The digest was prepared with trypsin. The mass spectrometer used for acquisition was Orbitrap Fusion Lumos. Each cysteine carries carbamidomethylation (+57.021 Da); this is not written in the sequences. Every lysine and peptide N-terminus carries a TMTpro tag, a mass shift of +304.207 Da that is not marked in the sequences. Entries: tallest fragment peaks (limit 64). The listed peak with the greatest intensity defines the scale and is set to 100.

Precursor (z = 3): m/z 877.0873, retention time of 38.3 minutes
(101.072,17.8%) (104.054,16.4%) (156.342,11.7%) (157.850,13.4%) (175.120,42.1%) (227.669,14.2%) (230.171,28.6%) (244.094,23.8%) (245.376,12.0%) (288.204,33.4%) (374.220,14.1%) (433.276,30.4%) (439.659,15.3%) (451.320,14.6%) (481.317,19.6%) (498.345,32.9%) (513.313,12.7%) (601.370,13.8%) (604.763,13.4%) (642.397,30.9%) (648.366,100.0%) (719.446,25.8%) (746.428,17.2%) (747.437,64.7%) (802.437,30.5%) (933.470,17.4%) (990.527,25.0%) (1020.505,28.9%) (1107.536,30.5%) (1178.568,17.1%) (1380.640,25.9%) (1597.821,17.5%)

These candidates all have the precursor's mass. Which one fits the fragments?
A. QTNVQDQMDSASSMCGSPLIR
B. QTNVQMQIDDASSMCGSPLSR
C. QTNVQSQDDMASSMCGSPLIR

A - QTNVQDQMDSASSMCGSPLIR. b and y ions matched: 14 for A, 4 for B and 12 for C.

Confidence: confident
Peak assignments: 101.072 immonium Q | 104.054 immonium M | 175.120 y1 | 244.094 internal-QD | 288.204 y2 | 433.276 b1 | 481.317 y4-NH3 | 498.345 y4 | 642.397 y6 | 648.366 b3 | 719.446 a4 | 747.437 b4 | 802.437 y7 | 933.470 y8 | 990.527 b6 | 1020.505 y9 | 1107.536 y10 | 1178.568 y11 | 1380.640 y13